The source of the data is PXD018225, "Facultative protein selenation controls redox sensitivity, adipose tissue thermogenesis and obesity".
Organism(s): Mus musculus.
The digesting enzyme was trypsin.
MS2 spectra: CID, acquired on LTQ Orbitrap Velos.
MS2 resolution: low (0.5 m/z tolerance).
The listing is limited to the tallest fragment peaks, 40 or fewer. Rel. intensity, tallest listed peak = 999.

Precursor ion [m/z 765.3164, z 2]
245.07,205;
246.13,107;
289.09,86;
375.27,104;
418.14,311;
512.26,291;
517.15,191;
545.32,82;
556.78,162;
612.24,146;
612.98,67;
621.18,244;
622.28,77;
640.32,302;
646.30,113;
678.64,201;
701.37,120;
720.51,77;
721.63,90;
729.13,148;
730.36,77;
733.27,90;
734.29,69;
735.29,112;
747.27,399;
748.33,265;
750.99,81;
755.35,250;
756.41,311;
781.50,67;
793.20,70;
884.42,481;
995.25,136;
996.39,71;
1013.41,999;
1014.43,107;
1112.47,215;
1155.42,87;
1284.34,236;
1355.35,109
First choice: (+42.01)-MDEVEEDQHEAR
Match confidence: 99%
Lower-ranked matches: none found
Modifications: acetylation on the N-terminus
Error: +5.4 ppm
Share of listed intensity explained: 74%
Backbone bonds with an ion: 10 of 11
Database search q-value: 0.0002
Taxon: Mus musculus
Neutral mass: 1528.618 Da
Residues whose order the peaks leave open: M1-D2
Identified fragments: y8 at 1013.41; y7 at 884.42; a6 at 747.27; parent-H2O 2+ at 756.41; b3 at 418.14; y5 at 640.32; y4 at 512.26; y6 at 755.35; y10 2+ at 621.18; b10 at 1284.34; y9 at 1112.47; y11 2+ or b11 2+ at 678.64; b4 at 517.15; y9 2+ at 556.78; y10-H2O 2+ at 612.24; b5 at 646.30; b11 at 1355.35; y2 at 246.13; y8 isotope at 1014.43; y3 at 375.27; b9 at 1155.42; b2 at 289.09